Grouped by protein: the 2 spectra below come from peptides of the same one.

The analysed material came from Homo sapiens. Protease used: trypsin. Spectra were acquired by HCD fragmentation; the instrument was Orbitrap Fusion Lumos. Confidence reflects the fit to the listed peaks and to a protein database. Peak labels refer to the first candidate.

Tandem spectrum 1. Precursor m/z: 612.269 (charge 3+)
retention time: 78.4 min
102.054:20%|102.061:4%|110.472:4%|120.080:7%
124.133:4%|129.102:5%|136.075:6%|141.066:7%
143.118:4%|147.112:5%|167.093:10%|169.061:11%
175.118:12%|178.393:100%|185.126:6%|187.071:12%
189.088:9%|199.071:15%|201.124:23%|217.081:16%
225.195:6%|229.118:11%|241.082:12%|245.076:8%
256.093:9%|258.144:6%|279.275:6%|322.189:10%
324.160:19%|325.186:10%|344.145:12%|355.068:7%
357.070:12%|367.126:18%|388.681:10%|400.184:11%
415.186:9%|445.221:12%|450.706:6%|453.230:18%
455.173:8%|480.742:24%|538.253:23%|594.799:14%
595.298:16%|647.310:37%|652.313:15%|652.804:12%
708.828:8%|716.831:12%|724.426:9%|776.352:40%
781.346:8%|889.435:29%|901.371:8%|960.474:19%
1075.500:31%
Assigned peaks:
102.05,a(1)
120.08,imm(F)
169.06,b(2)-H2O
175.12,y(1)
187.07,b(2)
189.09,internal SE-CO
199.07,internal SE-H2O
201.12,internal DL-CO
217.08,internal SE
229.12,internal DL
245.08,internal ED
256.09,b(3)-H2O
322.19,y(2)
324.16,y(4)++
344.15,internal DLD
388.68,y(5)++
415.19,internal DLDA
445.22,y(6)++
453.23,y(3)
455.17,internal EH[Carbamidomethyl]M
480.74,y(7)++
538.25,y(8)++
594.80,y(9)++
595.30,y(9)++ isotope
647.31,y(4)
652.31,y(10)++
716.83,y(11)++
776.35,y(5)
781.35,y(12)++
889.44,y(6)
960.47,y(7)
1075.50,y(8)
Best hit: EGSEEDLDALEH[Carbamidomethyl]MFR
Probability correct: 0.90
Not ruled out: none

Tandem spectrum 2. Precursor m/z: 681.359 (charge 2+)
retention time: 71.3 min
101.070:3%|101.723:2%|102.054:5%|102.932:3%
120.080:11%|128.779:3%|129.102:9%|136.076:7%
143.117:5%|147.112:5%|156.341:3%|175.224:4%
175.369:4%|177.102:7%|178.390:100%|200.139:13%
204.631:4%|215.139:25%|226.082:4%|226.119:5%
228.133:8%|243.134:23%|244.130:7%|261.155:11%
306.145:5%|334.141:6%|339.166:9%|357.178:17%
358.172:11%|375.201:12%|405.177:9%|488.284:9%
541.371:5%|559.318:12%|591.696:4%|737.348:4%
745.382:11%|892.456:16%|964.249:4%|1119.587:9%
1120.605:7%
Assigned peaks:
102.05,imm(E)
120.08,imm(F)
129.10,y(1)-H2O
147.11,y(1)
200.14,internal NL-CO
215.14,a(2)
228.13,internal NL
243.13,b(2)
244.13,y(2)-NH3
261.16,y(2)
306.15,internal FE[Carbamidomethyl]-CO
334.14,internal FE[Carbamidomethyl]
339.17,b(3)-H2O
357.18,b(3)
358.17,y(3)-NH3
375.20,y(3)
405.18,internal FE[Carbamidomethyl]A
488.28,y(4)
559.32,y(5)
745.38,y(6)
892.46,y(7)
1119.59,y(9)
Best hit: LENLFE[Carbamidomethyl]ALNNK
Probability correct: 0.90
Not ruled out: none

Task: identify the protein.
Caspase-14 (CASP14, P31944).

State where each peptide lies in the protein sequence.
EGSEEDLDALEHMFR (30-44), LENLFEALNNK (105-115).

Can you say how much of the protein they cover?
26 of its 242 residues (11%).